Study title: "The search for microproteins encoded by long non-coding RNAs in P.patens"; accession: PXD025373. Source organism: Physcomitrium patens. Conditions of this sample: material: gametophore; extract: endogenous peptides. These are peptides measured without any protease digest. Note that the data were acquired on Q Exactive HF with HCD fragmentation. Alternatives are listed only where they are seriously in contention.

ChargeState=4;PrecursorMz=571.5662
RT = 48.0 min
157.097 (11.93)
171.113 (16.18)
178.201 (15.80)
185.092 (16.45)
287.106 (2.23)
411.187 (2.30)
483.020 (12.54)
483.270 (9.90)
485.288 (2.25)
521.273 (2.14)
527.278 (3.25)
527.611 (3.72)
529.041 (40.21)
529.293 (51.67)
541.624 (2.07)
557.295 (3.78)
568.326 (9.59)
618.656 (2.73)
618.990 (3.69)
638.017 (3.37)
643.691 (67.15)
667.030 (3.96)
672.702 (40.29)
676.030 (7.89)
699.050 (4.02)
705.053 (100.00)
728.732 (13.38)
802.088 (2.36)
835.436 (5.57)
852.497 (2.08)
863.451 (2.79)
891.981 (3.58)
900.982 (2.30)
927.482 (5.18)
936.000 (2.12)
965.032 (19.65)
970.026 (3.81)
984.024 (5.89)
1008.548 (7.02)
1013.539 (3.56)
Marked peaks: 705.05 -> y17+++ | 643.69 -> y15+++ | 529.29 -> y17++++ isotope | 672.70 -> y16+++ | 529.04 -> y17++++ | 965.03 -> y15++ | 185.09 -> internal PS | 171.11 -> b2 | 728.73 -> y18+++ | 157.10 -> internal PS-CO | 483.27 -> y11+++ | 568.33 -> y13+++ | 1008.55 -> y16++ | 411.19 -> internal PSPE
Matches: {"VAPSPEVRQQLLERYEQIK": "90%"}
Modified residues: none
Share of listed intensity explained: 78%
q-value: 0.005
From protein: Peptidase M6-like domain-containing protein (LOC112292752, A9TDY7)
Order not fixed by the main ion series: P5-E6, V7-R8, Q9-K19